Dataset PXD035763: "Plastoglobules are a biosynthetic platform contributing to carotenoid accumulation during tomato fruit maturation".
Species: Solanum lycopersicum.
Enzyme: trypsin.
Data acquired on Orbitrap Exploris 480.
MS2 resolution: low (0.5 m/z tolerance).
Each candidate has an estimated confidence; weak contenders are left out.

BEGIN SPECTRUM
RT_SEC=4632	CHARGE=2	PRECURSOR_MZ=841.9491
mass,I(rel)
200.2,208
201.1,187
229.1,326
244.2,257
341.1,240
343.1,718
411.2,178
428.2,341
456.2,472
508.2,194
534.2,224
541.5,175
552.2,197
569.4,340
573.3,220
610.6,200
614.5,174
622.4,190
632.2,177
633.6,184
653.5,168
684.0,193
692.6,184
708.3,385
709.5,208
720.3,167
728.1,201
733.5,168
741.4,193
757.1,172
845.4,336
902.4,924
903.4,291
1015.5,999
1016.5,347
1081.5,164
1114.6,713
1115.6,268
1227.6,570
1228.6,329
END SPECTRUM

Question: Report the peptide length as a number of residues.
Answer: 16 residues.

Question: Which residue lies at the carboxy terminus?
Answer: Lysine (K).

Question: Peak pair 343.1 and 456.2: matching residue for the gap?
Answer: The difference is 113.1, which corresponds to leucine or isoleucine (L/I), residue mass 113.1.

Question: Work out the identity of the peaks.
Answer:
ion	m/z
y5	534.2
y7 +SS	708.3
y8 +H	845.4
y9 +G	902.4
y10 +I	1015.5
y10^2	508.2
y11 +V	1114.6
y12 +L	1227.6
y12^2	614.5
y14^2 +NI	728.1
b2 +VE	229.1
b3 +N	343.1
b4 +I	456.2
b5 +L	569.4
b13^2	684.0
b5-17	552.2
a4	428.2
y7 isotope	709.5
y9 isotope	903.4
y10 isotope	1016.5
y11 isotope	1115.6
y12 isotope	1228.6

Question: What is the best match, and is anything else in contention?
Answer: VENILVIGHSSC[Carbamidomethyl]GGIK, probability 0.99

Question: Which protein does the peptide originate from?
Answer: Carbonic anhydrase (A0A3Q7F088), residues 149 to 164; it is shared, with other genes numbering 1.

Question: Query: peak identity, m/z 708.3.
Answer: At m/z 708.3: y7, corresponding to the last 7 residues (SSCGGIK), charge 1+.

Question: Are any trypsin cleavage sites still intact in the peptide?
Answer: No, none.

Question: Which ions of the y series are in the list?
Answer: y5, y7, y8, y9, y10, y11, y12 and y14.